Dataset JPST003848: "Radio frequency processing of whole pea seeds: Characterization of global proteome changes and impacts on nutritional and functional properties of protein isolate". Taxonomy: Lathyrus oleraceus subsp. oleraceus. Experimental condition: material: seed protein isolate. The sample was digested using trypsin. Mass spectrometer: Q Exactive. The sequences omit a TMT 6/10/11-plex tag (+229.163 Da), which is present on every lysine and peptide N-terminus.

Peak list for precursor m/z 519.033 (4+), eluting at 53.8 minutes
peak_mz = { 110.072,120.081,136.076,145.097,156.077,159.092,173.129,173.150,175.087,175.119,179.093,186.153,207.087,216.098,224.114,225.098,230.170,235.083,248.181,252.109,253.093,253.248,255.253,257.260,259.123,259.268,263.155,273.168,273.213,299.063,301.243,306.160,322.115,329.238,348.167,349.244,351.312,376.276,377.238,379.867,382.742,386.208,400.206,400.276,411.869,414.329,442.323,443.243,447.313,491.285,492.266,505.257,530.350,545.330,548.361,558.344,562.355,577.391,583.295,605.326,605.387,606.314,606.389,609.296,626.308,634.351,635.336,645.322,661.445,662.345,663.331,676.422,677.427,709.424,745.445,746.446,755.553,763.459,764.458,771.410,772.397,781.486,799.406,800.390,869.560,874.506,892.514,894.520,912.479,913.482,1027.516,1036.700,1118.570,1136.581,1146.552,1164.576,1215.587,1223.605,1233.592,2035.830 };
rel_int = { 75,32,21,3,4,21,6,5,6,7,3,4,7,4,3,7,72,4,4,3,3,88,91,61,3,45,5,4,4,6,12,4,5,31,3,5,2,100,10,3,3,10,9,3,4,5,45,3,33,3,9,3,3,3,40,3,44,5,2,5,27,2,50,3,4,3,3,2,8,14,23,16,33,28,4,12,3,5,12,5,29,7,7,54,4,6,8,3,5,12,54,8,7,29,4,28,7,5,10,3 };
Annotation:
Imm-H: 110.072
Imm-F: 120.081
Imm-W: 159.092
intact tag: 230.170
int. GGH: 252.109
y2-NH3^2: 273.168
a1: 349.244
y1: 376.276
b1: 377.238
b2: 492.266
b8-H2O^2: 505.257
y2-NH3: 545.330
y2: 562.355
b4: 606.314
b10^2: 626.308
a5: 635.336
b5-H2O: 645.322
b5: 663.331
y3: 709.424
a6: 772.397
b6: 800.390
y5-NH3: 892.514
b7: 913.482
b8: 1027.516
a9: 1136.581
b9: 1164.576
b10-H2O: 1233.592
What it could be:
  FN(deam)GGGHINHSIFWK, 70%
  FNGGGHIN(deam)HSIFWK, 30%
Positional isomers that this scan does not fully resolve.
Neutral mass: 2072.103 Da